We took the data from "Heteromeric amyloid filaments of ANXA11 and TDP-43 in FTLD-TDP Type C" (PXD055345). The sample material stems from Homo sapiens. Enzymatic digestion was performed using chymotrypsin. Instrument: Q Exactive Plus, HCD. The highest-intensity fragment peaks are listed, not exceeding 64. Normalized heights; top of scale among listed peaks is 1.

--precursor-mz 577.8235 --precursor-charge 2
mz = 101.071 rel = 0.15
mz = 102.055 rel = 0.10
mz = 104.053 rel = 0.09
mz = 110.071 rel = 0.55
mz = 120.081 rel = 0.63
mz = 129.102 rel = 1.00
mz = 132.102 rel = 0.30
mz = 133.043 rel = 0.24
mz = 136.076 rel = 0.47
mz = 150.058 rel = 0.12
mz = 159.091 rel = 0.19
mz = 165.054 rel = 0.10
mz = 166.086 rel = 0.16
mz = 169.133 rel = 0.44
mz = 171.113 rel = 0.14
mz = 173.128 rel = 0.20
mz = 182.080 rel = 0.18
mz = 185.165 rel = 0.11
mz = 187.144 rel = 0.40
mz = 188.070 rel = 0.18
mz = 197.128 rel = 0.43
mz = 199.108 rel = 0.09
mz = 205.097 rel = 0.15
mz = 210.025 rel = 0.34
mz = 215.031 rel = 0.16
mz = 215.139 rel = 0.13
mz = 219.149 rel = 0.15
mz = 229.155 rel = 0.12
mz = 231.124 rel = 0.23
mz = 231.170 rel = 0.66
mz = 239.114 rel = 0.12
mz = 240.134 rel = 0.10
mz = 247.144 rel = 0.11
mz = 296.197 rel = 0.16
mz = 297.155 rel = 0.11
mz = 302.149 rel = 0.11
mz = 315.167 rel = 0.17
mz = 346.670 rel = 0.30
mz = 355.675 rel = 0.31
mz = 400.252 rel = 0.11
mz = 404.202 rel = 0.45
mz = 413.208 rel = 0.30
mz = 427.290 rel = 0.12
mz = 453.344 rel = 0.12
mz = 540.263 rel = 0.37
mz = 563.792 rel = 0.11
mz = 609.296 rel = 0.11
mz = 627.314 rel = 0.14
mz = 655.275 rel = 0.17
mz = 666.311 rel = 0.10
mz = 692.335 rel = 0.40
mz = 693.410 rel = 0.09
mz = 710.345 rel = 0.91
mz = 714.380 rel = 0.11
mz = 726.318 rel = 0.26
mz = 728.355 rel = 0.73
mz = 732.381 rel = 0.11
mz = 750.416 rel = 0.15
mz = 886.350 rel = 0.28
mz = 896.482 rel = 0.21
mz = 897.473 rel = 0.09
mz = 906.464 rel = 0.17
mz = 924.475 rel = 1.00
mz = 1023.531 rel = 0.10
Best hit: HTLTSSTPVVL
Confidence: almost certain, 99%
Chemical formula: C51H87N13O17
Explained intensity: 38%
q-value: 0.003
Species: Homo sapiens
Neutral mass: 1153.632 Da
Matched peaks:
132.10  y1+ +L
231.17  y2+ +V
427.29  y4+ +PV
239.11  b2+ +HT
627.31  b6+
728.36  b7+ +T
413.21  b8++ +P
924.48  b9+ +V
609.30  b6-H2O+
710.35  b7-H2O+
355.68  b7-H2O++
404.20  b8-H2O++
906.46  b9-H2O+
896.48  a9+
296.20  internal-PVV
110.07  imm. H